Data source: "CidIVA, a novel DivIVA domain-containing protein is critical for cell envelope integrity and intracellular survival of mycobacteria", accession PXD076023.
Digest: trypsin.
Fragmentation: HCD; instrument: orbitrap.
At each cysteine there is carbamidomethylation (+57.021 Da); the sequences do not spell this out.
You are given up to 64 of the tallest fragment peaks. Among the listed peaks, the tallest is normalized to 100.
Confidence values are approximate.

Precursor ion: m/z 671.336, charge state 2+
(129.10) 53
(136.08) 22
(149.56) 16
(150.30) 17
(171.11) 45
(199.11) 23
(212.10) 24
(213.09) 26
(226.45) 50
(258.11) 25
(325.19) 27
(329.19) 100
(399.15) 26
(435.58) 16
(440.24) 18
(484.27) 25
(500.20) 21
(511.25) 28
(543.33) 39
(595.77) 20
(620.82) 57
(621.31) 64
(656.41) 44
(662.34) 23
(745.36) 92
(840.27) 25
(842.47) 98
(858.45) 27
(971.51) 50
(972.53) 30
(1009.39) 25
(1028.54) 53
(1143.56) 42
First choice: TPDGEGELTLPGR
Reliability: confident, 99%
Molecular formula: C56H92N16O22
Bonds covered: 8 of 12
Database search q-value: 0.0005
Measured neutral mass: 1340.657 Da
Order not shown by the fragments: G6-E7, T9-L10, P11-R13
Peak annotations: y3 = 329.19, y8 = 842.47, y12²⁺ M+1 = 621.31, y12²⁺ = 620.82, y10 = 1028.54, y9 = 971.51, a2 = 171.11, y6 = 656.41, y11 = 1143.56, y5 = 543.33, internal PDGE = 399.15, internal PD = 213.09, b2 = 199.11, prec-H2O²⁺ = 662.34, b5 = 500.20